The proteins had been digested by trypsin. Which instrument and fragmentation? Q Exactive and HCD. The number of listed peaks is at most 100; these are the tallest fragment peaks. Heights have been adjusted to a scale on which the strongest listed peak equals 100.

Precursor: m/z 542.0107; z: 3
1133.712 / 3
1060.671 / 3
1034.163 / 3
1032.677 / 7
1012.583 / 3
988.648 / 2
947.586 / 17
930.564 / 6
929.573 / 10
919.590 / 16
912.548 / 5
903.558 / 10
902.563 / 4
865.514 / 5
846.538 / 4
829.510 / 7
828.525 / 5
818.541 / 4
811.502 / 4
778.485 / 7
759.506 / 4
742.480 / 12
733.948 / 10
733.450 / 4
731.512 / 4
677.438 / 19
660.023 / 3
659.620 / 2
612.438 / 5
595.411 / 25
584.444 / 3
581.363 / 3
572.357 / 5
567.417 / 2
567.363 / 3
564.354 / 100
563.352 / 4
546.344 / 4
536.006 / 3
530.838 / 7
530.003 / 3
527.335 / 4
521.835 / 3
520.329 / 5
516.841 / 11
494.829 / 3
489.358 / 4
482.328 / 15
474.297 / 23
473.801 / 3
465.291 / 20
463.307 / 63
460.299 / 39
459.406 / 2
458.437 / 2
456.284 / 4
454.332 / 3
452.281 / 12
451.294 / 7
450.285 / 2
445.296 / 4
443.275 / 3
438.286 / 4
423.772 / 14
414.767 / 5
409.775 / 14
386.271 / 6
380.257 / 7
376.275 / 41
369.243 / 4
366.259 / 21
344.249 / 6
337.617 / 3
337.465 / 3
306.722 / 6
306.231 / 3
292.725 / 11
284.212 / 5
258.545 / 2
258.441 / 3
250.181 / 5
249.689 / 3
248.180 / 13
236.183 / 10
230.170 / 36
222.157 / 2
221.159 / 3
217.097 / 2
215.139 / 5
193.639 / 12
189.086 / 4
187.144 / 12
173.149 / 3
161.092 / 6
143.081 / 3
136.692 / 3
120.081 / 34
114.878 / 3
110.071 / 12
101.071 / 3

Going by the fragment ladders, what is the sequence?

A neutral mass of 1623.010 Da follows from the precursor at m/z 542.0107 with charge 3+.

For the y series, read from the C-terminus and start from water plus a proton (19.018):
y1 376.275: +357.257 = K(+229.16)
y2 463.307: +87.032 = S
y3 564.354: +101.047 = T
y4 677.438: +113.084 = L/I
y5 778.485: +101.047 = T
y6 865.514: +87.029 = S
y7 1012.583: +147.069 = F
Delta mass, final y ion to intact peptide (MH+): 611.43 = residues left unassigned

b series (read from the N-terminus; start 1.007, a proton):
b1 386.271: +385.264 = R with the terminal +229.16
b3 612.438: +226.167 = a mass that would fit L/I + L/I
b4 759.506: +147.068 = F
b5 846.538: +87.032 = S
b6 947.586: +101.048 = T
b7 1060.671: +113.085 = L/I
From: last b ion; to: whole peptide (MH+ - H2O); difference: 545.34 = residues left unassigned

From these steps alone: [+229.1629]-R[226.167 Da]FSTLTSK[+229.1629]. L is written for L/I.

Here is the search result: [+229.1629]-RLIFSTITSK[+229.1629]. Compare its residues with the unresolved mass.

LI weighs 226.168, for the gap of 226.167.
Calculated mass 1623.013 Da; observed 1623.010 Da.

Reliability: confident
Fragment assignments: y1 = 376.275, y2 = 463.307, y3 = 564.354, y4 = 677.438, y5 = 778.485, y6 = 865.514, y7 = 1012.583, b1 = 386.271, b1^2 = 193.639, b2^2 = 250.181, b3 = 612.438, b3^2 = 306.722, b4 = 759.506, b4^2 = 380.257, b5 = 846.538, b5^2 = 423.772, b6 = 947.586, b6^2 = 474.297, b7 = 1060.671, b7^2 = 530.838, b8^2 = 581.363, y2-18 = 445.296, y3-18 = 546.344, b2-17 = 482.328, b3-17 = 595.411, b4-17 = 742.480, b5-18 = 828.525, b5-17 = 829.510, b5-18^2 = 414.767, b6-18 = 929.573, b6-17 = 930.564, b6-18^2 = 465.291, b7-18^2 = 521.835, b8-18^2 = 572.357, a3 = 584.444, a4 = 731.512, a5 = 818.541, a6 = 919.590, a7 = 1032.677, parent-18^3 = 536.006, int. ST-28 = 161.092, int. TI-28 = 187.144, int. ST = 189.086, int. TI = 215.139, immonium F = 120.081, cleaved tag = 230.170